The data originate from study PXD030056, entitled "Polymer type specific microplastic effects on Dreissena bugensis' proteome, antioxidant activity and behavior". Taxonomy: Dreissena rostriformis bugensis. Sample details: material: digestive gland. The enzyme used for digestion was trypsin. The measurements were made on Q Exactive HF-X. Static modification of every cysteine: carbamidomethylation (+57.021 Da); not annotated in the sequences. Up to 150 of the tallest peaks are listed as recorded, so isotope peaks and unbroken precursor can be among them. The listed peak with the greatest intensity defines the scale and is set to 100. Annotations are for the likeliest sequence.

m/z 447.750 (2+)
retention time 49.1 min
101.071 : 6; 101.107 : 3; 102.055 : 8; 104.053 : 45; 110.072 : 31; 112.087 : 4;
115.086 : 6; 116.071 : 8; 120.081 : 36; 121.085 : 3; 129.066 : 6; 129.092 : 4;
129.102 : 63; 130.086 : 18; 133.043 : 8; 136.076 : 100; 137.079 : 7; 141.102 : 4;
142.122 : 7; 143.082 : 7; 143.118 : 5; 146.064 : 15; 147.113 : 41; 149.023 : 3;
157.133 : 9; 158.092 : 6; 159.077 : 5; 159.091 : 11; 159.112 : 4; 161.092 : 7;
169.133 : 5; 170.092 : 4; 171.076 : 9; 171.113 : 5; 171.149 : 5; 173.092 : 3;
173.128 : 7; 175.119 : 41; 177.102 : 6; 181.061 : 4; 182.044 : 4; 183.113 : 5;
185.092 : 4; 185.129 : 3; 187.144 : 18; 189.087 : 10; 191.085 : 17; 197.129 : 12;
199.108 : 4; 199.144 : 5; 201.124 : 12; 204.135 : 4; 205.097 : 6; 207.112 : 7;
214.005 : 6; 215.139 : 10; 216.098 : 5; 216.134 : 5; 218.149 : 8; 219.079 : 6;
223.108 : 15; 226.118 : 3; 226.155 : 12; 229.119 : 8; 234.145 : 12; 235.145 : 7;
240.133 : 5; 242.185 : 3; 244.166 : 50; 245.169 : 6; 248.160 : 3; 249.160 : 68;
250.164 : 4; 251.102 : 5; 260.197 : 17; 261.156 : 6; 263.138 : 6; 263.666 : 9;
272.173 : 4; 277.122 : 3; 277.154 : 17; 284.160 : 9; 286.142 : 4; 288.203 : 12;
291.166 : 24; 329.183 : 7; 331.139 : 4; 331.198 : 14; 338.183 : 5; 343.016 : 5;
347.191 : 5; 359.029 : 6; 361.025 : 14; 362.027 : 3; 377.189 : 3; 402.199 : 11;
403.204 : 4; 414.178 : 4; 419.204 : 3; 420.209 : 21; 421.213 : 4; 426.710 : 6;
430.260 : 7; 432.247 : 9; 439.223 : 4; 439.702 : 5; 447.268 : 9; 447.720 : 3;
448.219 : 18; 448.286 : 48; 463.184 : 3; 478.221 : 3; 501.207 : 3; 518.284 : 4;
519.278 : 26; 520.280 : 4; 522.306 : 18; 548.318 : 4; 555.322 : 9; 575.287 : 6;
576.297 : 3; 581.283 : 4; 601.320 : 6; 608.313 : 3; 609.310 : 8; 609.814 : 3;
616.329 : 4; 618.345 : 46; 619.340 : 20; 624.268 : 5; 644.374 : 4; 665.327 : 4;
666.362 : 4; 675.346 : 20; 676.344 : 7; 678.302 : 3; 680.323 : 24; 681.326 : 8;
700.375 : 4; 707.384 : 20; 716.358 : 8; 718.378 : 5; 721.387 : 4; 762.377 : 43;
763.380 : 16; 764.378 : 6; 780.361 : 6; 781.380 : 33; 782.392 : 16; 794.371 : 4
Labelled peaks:
147.113  y1 +K
234.145  y2 +S
291.166  y3 +G
420.209  y4 +E
519.278  y5 +V
618.345  y6 +V
277.154  b2 +LY
129.102  y1-H2O
130.086  y1-NH3
216.134  y2-H2O
402.199  y4-H2O
601.320  y6-NH3
249.160  a2
286.142  int(VEG)
101.107  K immonium
102.055  E immonium
136.076  Y immonium
137.079  Y immonium iso1
250.164  a2 iso1
403.204  y4-H2O iso1
421.213  y4 iso1
520.280  y5 iso1
Interpretation: LYVVEGSK
Match confidence: high, 99%
Molecular formula: C41H67N9O13
Explained intensity: 30%
Bond coverage: 6 of 7
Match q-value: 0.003
Observed mass: 893.485 Da